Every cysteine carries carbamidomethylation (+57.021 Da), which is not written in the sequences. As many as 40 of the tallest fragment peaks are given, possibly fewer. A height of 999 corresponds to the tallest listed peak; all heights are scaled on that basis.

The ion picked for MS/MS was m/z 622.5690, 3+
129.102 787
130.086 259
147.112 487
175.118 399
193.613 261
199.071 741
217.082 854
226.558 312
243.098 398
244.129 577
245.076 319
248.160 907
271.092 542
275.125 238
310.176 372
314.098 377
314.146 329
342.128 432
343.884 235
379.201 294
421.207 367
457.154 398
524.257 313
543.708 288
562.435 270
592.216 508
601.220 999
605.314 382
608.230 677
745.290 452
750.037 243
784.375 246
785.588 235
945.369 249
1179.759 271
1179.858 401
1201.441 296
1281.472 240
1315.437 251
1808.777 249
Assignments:
mz,ion
217.082,y2-H2O
243.098,a2
271.092,b2
342.128,b3
457.154,internal-PDED
543.708,b9 2+
592.216,b10-H2O 2+
601.220,b10 2+
608.230,b5
745.290,b6
1201.441,b10
Proposed sequence: [Delta:H(2)C(2)]-EDAEHHPDEDVDESES
Match confidence: possible
Precursor neutral mass: 1864.685 Da

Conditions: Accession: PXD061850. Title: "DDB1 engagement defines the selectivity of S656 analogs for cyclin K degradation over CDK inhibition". Sample: Homo sapiens. Sample conditions: strain: OCI-AML5; material: cells. Cleaved with trypsin. Instrument used: Q Exactive HF. Fragmentation used: HCD.